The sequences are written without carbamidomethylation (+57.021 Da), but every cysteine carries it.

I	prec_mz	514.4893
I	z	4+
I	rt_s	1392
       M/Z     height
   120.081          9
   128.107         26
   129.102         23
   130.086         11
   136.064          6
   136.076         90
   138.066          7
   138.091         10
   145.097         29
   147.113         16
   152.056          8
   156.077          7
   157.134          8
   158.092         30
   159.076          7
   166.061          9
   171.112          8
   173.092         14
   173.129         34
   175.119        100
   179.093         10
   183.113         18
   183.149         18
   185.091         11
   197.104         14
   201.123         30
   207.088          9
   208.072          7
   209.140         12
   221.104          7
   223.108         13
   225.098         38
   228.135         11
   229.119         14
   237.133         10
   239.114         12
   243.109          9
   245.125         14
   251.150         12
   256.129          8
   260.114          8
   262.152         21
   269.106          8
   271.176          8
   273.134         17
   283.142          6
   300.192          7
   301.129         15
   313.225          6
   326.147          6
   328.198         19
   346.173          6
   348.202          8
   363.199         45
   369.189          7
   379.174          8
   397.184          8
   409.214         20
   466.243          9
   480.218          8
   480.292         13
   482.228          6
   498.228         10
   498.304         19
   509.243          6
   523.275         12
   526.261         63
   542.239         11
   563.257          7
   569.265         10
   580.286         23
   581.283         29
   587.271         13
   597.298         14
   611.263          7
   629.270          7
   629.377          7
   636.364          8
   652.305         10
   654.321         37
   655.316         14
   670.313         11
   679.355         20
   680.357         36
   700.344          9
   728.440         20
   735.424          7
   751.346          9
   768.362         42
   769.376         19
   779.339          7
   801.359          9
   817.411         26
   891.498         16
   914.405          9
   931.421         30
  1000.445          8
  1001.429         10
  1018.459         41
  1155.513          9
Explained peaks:
175.119  y1 +R
262.152  y2 +S
363.199  y3 +T
526.261  y4 +Y
654.321  y6 +GA
768.362  y7 +N
931.421  y8 +Y
1018.459  y9 +S
1155.513  y10 +H
201.123  b2 +VT
597.298  b6
769.376  b8 +TA
158.092  y1-NH3
245.125  y2-NH3
346.173  y3-NH3
914.405  y8-NH3
1000.445  y9-H2O
1001.429  y9-NH3
183.113  b2-H2O
173.129  a2
145.097  int. TA-CO
159.076  int. AS
173.092  int. TA
197.104  int. SH-CO
207.088  int. SH-H2O
221.104  int. HT-H2O
225.098  int. SH
239.114  int. HT
243.109  int. NGA
269.106  int. MH
326.147  int. SHT
397.184  int. TASH
136.076  imm. Y
Matches:
#1 VTASHTTAMHSYNGAYTSR | almost certain
Mods: none
Precursor neutral mass: 2053.928 Da

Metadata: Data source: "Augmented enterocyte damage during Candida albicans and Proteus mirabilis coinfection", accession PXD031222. Species in the dataset: Candida albicans and Proteus mirabilis HI4320. Sample details: strain: HI4320; medium: KBM cell culture medium; treatment: none (unconditioned medium); time: 5 h. Protease: trypsin. Source instrument: Q Exactive HF.